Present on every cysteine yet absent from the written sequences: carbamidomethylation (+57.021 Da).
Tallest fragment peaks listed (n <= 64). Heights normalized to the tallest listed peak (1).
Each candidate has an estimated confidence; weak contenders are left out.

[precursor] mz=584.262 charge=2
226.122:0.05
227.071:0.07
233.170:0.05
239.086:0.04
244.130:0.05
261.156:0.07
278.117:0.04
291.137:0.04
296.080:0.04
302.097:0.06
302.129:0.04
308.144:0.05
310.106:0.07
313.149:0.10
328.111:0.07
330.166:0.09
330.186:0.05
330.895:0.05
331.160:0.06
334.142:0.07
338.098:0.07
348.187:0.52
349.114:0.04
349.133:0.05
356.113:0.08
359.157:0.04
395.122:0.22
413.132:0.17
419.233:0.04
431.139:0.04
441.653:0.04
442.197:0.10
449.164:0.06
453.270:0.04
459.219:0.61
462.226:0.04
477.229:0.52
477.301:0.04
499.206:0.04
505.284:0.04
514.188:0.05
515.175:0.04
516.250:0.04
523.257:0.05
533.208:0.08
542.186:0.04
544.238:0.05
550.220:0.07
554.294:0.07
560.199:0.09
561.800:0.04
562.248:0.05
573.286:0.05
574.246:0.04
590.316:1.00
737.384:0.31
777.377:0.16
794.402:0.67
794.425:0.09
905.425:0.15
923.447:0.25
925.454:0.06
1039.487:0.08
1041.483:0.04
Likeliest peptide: EDEGFIESNK (confident)
Mods: none; Formula: C49H74N12O21; Monoisotopic mass: 1166.5091 Da; Intensity explained: 68%; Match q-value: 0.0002; Protein: Hephaestin (cp, A0A8C9YR00); Position in protein: 615-624; Measured neutral mass: 1166.509 Da; Order not fixed by the main ion series: E1-D2, N9-K10
Ions assigned: 244.130 y2-NH3, 261.156 y2, 302.097 int DEG, 330.166 int IES, 331.160 y3-NH3, 334.142 int EGF, 348.187 y3, 356.113 b3-H2O, 413.132 b4-H2O, 431.139 b4, 449.164 int DEGF, 459.219 y4-H2O, 462.226 y8^2, 477.229 y4, 560.199 b5-H2O, 573.286 y5-NH3, 590.316 y5, 737.384 y6, 777.377 y7-NH3, 794.402 y7, 905.425 y8-H2O, 923.447 y8

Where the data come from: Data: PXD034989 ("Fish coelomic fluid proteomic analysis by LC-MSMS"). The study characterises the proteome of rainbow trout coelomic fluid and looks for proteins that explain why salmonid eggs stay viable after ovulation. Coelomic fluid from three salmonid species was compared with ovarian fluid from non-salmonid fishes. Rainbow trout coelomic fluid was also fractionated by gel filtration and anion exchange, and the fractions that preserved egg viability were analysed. Proteins were digested with trypsin. Measured on timsTOF Pro.